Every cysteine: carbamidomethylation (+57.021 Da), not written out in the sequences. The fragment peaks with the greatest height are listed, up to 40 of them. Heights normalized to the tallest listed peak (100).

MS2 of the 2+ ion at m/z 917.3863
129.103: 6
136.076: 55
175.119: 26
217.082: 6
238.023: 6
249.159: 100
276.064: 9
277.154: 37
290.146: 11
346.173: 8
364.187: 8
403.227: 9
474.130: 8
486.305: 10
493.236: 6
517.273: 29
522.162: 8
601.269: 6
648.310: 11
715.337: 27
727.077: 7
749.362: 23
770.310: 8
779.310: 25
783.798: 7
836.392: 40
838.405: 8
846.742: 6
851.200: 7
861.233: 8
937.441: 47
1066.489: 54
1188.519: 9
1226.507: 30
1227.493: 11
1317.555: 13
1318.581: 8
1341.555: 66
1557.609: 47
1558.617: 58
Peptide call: YISEN[Deamidated]CETSTMNIDR [very high, 99%]
Mods: deamidation on N5
Precursor mass error: +1.3 ppm
Explained intensity: 82%
Backbone bonds with an ion: 13 of 14
Species: Homo sapiens
Residues the ladder does not order: Y1-I2
Fragment ions:
136.076 immonium Y
175.119 y1
217.082 internal SE
249.159 a2
276.064 internal N[Deamidated]C
277.154 b2
290.146 y2
346.173 b3-H2O
364.187 b3
403.227 y3
493.236 b4
517.273 y4
648.310 y5
749.362 y6
770.310 y13-H2O²⁺
779.310 y13²⁺
836.392 y7
937.441 y8
1066.489 y9
1226.507 y10
1341.555 y11
1557.609 y13
1558.617 y13 iso1

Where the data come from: The biological material was derived from Homo sapiens. Digested with trypsin. Spectra were acquired by HCD fragmentation.